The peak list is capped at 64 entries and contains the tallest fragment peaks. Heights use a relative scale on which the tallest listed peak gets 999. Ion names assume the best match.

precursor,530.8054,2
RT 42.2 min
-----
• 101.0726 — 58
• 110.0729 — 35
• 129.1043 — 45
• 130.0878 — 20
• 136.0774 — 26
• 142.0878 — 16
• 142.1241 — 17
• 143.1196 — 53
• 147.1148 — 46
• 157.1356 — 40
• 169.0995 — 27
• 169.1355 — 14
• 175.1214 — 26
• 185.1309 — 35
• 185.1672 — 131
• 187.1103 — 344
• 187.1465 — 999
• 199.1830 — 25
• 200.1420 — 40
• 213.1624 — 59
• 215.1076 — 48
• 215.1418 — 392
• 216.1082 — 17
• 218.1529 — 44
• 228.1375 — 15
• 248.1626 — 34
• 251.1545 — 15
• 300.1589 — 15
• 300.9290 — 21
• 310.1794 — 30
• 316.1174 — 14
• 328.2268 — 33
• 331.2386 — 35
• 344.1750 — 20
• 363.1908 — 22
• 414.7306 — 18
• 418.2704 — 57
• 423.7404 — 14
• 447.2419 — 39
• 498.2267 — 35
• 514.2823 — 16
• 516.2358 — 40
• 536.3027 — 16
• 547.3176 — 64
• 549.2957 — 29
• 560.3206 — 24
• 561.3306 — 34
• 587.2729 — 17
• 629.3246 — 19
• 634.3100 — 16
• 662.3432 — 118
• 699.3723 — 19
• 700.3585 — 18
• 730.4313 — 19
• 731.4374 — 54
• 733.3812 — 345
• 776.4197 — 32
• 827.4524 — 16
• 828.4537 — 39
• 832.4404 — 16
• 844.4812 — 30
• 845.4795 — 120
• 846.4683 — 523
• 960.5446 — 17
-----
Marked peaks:
  147.1148 y1 +K
  218.1529 y2 +A
  331.2386 y3 +L
  418.2704 y4 +S
  547.3176 y5 +E
  662.3432 y6 +D
  733.3812 y7 +A
  846.4683 y8 +L
  423.7404 y8++
  215.1418 b2 +TL
  328.2268 b3 +L
  129.1043 y1-H2O
  130.0878 y1-NH3
  200.1420 y2-H2O
  828.4537 y8-H2O
  414.7306 y8-H2O++
  187.1465 a2
  157.1356 LA-CO internal
  185.1309 LA internal
  300.1589 LAD internal
  316.1174 ADE internal
Sequence: TLLADESLAK (firm)
Theoretical neutral mass: 1059.5812 Da | Error: +14.2 ppm | Explained intensity: 64% | Bond coverage: 8 of 9 | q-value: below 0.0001 | Precursor neutral mass: 1059.596 Da
Likely also present: VLANLSVDTK [z=2] - b2 213.1624, y2 248.1626, y3 363.1908, y5 549.2957, y7 776.4197, y9 960.5446

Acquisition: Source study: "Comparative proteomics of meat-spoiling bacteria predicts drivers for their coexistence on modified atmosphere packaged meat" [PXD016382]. Conditions of this sample: material: bacterial cells; medium: meat simulation medium; time: exponential growth phase. Proteolytic enzyme: trypsin. MS instrument: Q Exactive HF-X | fragmentation: HCD.